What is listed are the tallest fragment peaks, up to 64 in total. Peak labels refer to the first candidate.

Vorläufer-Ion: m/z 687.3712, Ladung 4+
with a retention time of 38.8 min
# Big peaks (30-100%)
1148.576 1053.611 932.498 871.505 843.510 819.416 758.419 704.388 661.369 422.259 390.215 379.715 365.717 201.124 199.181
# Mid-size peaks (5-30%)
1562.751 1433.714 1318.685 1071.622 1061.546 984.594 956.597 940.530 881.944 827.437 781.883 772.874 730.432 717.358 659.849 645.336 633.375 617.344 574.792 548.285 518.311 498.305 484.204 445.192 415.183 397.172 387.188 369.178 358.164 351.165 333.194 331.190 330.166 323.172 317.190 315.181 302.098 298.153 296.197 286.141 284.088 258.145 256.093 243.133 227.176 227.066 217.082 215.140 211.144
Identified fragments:
a2	199.181
int. LS	201.124
int. PI	211.144
int. IE-CO	215.140
int. SE	217.082
b2	227.176
int. IE	243.133
int. GLS	258.145
int. EDG-H2O	284.088
int. DGL	286.141
int. EDG	302.098
y2-H2O	315.181
int. SIE	330.166
b5(2+)	331.190
y2	333.194
int. IED	358.164
b6(2+)	379.715
int. GLSE	387.188
y3	390.215
int. IEDG	415.183
int. SIED	445.192
b4	498.305
y4	518.311
int. LDRY	548.285
y9(2+)	574.792
a5	633.375
y11(2+)	659.849
b5	661.369
y5	704.388
y12(2+)	717.358
a6	730.432
b6	758.419
y13-H2O(2+)	772.874
y13(2+)	781.883
y6	819.416
a7	843.510
b7	871.505
y15(2+)	881.944
y7	932.498
a8	956.597
b8	984.594
b9-H2O	1053.611
y8	1061.546
b9	1071.622
y9	1148.576
y11	1318.685
y12	1433.714
y13	1562.751
ID: LLDRYPILSIEDGLSELDWKGWK
Confidence: secure, 99%
Lower-ranked matches: n/a
Modifications: none
Formula: C128H196N30O37
Mass error: +6.5 ppm
Intensity explained: 81%
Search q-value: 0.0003
From protein: Enolase (eno, A0A0K2GFS9)
Neutral mass: 2745.456 Da
Residues whose order the peaks leave open: D3-R4, G13-L14, W22-K23

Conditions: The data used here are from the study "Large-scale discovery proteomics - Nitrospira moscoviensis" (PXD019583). Sample from Nitrospira moscoviensis. Recorded for this sample: strain: M-1; genome: NZ_CP011801.1; material: cells; medium: NOB mineral salts medium with nitrite; setting: membrane bioreactor, steady state; extract: membrane protein fraction (DDM solubilised). Proteolysis was carried out with trypsin. MS/MS acquired on Q Exactive.